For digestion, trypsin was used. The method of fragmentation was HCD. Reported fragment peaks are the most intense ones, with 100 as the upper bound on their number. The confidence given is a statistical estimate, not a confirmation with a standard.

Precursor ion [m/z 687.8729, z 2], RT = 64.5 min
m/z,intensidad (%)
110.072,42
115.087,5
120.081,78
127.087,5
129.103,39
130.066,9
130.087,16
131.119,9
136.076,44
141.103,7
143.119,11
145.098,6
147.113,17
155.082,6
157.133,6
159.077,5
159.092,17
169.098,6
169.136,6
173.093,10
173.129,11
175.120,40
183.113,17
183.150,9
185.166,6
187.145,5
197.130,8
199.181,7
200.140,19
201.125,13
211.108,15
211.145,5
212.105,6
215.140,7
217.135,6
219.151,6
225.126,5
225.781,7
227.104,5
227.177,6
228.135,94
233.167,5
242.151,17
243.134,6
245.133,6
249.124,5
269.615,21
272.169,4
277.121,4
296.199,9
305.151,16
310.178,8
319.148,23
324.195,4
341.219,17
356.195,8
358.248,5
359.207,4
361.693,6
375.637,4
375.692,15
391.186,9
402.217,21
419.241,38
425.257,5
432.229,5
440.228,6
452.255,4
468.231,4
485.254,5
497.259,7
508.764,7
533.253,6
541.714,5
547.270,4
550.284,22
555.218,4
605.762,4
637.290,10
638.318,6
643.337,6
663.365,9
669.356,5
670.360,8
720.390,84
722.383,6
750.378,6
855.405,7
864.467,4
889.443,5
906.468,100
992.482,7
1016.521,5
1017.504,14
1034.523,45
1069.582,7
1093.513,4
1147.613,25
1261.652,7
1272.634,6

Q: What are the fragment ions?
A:
y1 +R	175.120
y3 +PF	419.241
y4 +M	550.284
y5 +L	663.365
y6 +G	720.390
y7 +W	906.468
y8 +Q	1034.523
y9 +L	1147.613
y10 +N	1261.652
b2 +LN	228.135
b3 +L	341.219
y3-17	402.217
y4-17	533.253
y7-17	889.443
y8-17	1017.504
b2-17	211.108
b3-17	324.195
b4-17	452.255
a2	200.140
int. LM-28	217.135
int. LQ	242.151
int. LM	245.133
int. NLQ	356.195
int. LQWG	485.254
imm(F)	120.081
imm(W)	159.092

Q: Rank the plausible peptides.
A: LNLQWGLMPFR
Reliability: 99%
Close rivals: none close

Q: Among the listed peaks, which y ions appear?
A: y1, y3, y4, y5, y6, y7, y8, y9 and y10.

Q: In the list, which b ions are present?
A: b2 and b3.